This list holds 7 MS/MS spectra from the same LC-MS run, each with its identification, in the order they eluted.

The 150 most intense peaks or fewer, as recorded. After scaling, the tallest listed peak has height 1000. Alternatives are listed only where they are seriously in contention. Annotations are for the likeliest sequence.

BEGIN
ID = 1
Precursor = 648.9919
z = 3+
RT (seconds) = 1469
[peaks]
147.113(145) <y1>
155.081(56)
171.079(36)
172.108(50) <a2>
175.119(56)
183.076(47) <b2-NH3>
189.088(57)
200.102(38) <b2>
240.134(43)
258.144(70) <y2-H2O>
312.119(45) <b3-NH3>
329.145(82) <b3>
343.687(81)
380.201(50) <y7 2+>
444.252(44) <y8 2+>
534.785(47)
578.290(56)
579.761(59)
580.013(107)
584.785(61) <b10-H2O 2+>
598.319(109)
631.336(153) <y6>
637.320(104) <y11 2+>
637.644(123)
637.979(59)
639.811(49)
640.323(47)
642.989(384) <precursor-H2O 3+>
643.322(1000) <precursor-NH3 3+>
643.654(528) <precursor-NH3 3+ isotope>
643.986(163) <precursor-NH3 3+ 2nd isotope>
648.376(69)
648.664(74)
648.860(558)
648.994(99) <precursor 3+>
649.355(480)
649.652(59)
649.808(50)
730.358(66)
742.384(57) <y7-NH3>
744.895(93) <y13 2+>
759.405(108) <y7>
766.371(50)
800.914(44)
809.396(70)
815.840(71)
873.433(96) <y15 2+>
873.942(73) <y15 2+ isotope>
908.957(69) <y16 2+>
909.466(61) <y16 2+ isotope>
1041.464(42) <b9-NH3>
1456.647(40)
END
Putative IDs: {"QAEQSKEEQKQGLNAEK": 0.99}
Formula: C79H133N25O32
Explained intensity: 58%
Cleavages seen: 9 of 16
Protein: Protein WWC2 (WWC2, Q6AWC2)
Residues: 1128-1144
Taxon: Homo sapiens

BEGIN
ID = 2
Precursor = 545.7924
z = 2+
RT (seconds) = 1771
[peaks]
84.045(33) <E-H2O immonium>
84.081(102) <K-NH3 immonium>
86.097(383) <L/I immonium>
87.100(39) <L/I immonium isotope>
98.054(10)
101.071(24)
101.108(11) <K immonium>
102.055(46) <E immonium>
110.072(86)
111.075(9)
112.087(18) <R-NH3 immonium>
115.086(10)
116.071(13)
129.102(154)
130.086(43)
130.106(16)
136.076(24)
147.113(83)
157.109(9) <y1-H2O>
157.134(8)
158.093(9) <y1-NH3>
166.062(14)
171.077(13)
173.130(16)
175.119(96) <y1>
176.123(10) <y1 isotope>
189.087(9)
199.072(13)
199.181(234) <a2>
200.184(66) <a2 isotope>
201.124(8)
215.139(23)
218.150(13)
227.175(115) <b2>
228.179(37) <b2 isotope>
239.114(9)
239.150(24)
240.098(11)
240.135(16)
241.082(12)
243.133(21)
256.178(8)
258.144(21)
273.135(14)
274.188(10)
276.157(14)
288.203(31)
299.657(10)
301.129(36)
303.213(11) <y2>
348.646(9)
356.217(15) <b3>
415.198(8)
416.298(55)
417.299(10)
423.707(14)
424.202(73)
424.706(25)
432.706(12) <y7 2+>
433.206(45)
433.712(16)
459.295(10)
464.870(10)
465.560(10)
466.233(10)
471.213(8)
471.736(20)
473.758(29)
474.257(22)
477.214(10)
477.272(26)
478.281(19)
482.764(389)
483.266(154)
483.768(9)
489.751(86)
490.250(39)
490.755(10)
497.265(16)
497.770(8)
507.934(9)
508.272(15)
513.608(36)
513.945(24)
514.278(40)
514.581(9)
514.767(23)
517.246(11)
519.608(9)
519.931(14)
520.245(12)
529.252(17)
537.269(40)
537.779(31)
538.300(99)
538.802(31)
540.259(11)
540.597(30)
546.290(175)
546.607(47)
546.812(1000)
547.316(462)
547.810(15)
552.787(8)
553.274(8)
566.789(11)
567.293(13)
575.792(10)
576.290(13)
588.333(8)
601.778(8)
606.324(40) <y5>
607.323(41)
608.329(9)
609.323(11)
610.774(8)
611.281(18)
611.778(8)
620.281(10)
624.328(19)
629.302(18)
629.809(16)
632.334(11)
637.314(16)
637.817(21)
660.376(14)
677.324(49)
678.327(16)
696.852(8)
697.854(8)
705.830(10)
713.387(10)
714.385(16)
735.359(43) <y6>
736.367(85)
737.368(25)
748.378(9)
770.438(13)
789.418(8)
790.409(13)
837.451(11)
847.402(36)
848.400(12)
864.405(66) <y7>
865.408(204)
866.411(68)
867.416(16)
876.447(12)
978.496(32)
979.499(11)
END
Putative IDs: {"LLEEESSKR": 0.99}
Formula: C45H79N13O18
Explained intensity: 21%
Cleavages seen: 5 of 8

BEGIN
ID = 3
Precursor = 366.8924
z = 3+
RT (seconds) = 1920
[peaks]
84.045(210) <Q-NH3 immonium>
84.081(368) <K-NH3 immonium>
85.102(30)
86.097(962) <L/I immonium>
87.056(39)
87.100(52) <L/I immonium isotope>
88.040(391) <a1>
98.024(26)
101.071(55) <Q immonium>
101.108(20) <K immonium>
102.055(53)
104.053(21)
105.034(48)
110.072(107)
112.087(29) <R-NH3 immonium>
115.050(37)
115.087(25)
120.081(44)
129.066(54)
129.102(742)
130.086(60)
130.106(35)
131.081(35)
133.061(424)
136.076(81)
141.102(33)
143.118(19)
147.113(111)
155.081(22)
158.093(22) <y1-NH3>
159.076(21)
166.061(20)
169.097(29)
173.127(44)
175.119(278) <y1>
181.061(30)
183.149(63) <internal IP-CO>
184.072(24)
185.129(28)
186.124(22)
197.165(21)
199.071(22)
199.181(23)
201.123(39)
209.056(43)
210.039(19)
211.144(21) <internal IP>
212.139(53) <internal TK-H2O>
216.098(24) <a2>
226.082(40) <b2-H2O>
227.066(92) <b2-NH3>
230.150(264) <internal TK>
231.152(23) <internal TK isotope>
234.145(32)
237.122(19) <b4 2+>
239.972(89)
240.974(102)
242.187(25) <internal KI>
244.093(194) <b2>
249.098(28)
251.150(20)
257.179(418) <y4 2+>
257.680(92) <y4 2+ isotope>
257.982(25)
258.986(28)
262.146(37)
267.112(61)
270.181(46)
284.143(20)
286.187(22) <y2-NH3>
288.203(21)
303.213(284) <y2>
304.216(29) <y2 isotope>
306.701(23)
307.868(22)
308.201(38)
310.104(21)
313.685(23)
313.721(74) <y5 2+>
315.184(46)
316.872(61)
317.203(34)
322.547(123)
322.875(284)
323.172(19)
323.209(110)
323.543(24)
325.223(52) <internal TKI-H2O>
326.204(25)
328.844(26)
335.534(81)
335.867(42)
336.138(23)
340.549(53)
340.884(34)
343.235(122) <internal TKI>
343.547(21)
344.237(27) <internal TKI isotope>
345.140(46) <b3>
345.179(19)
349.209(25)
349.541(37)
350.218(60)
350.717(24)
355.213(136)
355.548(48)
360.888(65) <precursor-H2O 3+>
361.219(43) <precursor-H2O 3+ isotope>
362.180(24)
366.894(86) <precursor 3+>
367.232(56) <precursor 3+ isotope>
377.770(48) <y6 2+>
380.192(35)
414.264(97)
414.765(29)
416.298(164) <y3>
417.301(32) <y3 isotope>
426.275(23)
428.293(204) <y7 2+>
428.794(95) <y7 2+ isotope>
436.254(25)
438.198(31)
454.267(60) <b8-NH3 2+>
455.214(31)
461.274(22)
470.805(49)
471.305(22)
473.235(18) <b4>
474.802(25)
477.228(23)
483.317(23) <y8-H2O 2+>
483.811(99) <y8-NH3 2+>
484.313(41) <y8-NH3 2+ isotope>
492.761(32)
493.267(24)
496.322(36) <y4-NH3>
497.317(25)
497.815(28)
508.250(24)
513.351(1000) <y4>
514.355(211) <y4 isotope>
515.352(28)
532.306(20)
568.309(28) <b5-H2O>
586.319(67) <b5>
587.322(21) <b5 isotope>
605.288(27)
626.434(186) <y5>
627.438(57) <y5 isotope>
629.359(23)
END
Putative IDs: {"DQTKIPIKR": 0.99}
Formula: C48H87N15O14
Explained intensity: 58%
Cleavages seen: 7 of 8

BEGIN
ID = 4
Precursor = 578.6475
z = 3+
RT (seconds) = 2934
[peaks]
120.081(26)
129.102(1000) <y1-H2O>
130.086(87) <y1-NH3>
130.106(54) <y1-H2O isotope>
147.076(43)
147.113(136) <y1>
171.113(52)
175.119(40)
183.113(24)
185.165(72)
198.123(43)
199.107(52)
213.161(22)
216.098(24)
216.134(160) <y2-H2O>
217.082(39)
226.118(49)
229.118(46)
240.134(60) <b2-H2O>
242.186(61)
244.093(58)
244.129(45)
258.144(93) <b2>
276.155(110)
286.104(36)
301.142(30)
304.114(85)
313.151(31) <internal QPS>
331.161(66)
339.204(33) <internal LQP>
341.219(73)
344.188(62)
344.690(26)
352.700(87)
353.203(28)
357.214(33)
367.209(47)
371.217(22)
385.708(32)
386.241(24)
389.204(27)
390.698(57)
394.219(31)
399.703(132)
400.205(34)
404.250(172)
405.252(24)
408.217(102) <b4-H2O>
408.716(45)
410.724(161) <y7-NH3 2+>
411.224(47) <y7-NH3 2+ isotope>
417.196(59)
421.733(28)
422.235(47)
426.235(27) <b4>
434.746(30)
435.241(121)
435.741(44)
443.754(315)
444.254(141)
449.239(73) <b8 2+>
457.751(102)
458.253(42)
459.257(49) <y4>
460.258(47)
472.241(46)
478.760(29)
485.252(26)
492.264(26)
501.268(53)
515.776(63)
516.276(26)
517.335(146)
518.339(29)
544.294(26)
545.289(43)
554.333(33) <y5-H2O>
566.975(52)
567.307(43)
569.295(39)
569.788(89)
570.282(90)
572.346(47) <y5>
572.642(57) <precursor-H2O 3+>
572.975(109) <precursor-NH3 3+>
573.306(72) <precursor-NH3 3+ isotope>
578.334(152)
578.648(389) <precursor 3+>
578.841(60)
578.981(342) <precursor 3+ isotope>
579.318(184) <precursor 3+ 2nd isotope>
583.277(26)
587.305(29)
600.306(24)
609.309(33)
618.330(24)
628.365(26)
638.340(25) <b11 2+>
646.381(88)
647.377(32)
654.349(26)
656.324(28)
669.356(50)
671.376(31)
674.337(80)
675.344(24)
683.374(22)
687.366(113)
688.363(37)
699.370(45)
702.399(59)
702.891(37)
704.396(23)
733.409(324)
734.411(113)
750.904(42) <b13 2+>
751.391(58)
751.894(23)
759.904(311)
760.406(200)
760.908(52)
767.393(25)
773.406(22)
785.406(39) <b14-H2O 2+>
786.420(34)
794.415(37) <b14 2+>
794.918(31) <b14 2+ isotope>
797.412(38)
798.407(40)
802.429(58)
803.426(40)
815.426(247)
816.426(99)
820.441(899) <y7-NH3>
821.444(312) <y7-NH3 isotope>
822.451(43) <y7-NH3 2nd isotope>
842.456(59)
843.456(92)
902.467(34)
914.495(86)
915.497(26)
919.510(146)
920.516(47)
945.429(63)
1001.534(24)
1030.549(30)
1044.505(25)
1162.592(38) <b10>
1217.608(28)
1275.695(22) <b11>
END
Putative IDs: {"EKAPLSRDQHLQPSK": 0.85, "SKDTVSEDTIRLIEK": 0.05}
More than one sequence is compatible with the scan.
Formula: C74H124N24O24
Explained intensity: 40%
Cleavages seen: 7 of 14
Protein: Semaphorin-4A (Sema4a, Q62178)
Residues: 725-739
Taxon: Mus musculus

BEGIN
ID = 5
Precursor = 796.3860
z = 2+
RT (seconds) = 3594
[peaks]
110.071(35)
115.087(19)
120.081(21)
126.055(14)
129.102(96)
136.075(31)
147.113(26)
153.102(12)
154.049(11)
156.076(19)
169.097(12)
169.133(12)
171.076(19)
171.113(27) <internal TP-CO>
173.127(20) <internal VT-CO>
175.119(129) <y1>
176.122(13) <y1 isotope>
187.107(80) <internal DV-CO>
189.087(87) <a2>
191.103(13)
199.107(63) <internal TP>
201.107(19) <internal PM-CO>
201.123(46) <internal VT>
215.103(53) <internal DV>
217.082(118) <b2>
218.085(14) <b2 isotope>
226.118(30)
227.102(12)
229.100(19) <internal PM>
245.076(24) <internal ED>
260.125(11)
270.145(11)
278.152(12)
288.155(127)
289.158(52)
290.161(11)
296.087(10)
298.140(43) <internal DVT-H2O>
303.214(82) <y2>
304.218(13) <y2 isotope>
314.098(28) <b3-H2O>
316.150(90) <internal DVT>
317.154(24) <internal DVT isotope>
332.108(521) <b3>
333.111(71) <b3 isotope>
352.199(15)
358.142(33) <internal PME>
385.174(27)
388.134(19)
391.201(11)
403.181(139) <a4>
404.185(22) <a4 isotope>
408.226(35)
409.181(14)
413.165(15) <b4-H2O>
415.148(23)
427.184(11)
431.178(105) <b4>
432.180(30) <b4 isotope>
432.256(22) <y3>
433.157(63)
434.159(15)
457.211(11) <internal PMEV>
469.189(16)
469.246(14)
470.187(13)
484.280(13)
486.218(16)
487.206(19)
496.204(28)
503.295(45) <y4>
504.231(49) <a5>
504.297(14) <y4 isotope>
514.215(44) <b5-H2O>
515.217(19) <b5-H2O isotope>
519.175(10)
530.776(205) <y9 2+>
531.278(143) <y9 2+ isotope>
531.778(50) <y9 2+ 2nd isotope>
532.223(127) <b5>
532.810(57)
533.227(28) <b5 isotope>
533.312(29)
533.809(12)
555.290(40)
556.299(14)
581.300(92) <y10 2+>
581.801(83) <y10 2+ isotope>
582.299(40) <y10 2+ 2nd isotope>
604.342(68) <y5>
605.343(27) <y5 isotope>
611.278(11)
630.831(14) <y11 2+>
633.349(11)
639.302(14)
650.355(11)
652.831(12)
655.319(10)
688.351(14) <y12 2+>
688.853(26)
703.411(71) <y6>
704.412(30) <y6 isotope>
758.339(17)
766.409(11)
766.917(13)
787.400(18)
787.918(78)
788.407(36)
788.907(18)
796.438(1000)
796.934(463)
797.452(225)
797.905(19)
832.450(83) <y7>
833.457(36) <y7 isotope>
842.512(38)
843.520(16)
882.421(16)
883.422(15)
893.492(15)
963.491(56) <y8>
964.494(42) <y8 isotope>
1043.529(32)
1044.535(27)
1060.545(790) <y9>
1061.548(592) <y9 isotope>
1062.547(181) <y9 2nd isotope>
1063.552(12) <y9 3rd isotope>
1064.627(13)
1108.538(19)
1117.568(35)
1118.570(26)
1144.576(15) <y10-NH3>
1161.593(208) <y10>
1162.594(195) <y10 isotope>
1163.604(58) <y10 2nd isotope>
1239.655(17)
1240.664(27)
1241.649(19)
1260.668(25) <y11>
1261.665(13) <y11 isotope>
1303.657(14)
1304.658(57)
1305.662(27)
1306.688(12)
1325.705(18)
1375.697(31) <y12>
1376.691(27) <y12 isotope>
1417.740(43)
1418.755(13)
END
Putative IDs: {"SEDVTPMEVTAEKR": 0.99}
Formula: C65H110N18O26S
Explained intensity: 60%
Cleavages seen: 12 of 13
Protein: Nuclear factor of activated T-cells 5 (NFAT5, O94916)
Residues: 604-617
Taxon: Homo sapiens

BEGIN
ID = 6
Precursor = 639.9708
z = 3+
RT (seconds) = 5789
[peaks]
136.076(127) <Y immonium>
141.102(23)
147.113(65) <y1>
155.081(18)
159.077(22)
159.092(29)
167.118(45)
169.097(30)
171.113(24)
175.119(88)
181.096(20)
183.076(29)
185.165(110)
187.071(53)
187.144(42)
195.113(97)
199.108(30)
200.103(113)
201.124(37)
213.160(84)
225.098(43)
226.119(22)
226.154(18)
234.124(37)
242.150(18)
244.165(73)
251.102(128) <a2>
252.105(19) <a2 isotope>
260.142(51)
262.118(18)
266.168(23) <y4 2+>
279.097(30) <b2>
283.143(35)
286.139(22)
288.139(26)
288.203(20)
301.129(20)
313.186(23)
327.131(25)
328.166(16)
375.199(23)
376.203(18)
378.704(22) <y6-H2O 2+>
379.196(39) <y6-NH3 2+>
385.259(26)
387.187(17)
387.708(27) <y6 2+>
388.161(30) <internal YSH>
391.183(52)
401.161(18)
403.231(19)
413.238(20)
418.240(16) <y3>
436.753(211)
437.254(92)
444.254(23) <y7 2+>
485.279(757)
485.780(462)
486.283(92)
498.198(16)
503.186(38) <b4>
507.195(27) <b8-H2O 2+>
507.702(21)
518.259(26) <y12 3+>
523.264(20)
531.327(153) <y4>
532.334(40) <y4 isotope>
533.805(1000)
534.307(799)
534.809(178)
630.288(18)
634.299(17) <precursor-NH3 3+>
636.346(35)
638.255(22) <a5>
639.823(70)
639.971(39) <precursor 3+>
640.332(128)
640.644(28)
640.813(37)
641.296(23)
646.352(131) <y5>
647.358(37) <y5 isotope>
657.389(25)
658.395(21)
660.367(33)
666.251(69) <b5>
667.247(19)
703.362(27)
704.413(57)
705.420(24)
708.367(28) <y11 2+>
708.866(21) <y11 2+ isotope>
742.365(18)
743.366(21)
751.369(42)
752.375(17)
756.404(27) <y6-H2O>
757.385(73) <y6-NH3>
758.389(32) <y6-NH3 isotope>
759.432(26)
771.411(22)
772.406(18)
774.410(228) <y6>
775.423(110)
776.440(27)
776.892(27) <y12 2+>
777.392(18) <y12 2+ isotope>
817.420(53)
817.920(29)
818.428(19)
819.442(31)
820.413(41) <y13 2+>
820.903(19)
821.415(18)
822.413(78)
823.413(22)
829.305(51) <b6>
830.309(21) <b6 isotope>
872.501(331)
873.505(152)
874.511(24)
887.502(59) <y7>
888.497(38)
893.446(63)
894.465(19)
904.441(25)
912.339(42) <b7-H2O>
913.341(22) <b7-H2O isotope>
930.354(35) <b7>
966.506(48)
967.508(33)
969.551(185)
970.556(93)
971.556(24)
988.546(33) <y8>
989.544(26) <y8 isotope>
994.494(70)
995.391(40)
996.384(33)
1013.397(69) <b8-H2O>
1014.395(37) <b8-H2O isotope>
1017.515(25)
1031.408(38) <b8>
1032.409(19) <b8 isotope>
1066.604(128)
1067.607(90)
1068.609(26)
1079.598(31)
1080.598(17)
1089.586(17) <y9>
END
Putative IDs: {"DYSHYYTTIQDLRDK": 0.99}
Formula: C85H124N22O29
Explained intensity: 21%
Cleavages seen: 12 of 14
Protein: Keratin, type I cytoskeletal 19 (KRT19, P08727)
Residues: 126-140
Taxon: Homo sapiens
Likely co-fragmented peptide: VLPPPAGYVPIR (2+, m/z 639.88): y1 175.119 | b2 213.160 | y2 288.203 | y6 704.413 | y8 872.501 | y9 969.551 | y10 1066.604

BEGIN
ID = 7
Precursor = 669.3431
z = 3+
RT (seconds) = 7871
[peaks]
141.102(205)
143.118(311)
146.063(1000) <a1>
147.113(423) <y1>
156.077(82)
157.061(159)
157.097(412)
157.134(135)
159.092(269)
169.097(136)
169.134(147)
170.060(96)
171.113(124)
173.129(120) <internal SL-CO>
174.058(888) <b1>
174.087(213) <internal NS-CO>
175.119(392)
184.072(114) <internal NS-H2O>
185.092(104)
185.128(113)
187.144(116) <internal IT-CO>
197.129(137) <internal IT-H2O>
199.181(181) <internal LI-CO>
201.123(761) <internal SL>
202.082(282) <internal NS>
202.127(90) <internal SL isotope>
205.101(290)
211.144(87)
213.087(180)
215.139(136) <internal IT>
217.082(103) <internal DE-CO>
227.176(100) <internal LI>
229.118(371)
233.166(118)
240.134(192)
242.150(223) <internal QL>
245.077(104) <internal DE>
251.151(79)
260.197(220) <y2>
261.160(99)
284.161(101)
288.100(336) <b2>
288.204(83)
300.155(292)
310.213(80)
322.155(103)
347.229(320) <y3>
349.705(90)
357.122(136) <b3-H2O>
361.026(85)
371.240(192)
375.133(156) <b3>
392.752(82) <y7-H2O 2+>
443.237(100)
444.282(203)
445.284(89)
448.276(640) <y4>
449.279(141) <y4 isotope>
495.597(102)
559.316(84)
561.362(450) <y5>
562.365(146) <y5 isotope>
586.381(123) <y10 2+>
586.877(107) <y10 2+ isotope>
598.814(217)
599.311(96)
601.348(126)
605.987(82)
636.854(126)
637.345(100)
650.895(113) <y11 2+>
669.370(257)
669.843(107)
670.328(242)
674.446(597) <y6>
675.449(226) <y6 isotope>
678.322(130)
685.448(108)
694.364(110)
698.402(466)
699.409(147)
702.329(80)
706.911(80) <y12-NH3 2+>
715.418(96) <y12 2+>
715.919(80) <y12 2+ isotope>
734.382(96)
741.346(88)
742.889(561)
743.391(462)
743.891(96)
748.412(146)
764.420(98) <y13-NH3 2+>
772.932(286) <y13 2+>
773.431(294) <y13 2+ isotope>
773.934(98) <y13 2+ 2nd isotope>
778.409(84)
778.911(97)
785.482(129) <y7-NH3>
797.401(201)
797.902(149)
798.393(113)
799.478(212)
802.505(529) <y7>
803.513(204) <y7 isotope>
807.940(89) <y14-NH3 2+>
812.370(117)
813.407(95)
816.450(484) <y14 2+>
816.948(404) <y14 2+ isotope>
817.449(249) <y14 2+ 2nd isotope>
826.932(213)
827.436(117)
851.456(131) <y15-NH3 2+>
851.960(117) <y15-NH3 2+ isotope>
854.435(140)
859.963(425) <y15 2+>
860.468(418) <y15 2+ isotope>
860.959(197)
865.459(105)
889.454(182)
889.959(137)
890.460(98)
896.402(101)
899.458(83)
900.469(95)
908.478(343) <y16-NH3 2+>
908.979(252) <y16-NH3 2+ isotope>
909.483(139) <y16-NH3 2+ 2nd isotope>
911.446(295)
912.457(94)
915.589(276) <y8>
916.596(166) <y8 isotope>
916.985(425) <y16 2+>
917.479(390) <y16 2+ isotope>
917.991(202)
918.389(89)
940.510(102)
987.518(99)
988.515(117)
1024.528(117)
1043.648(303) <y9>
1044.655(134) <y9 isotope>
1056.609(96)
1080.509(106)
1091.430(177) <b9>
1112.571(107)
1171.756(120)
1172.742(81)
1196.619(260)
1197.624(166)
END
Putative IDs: {"(+42.01)-MNSSDEEKQLQLITSLK": 0.99}
Formula: C84H144N22O32S
Explained intensity: 52%
Cleavages seen: 16 of 16

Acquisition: The study covers Homo sapiens and Mus musculus. The digesting enzyme was trypsin. The mass spectrometer was Q Exactive.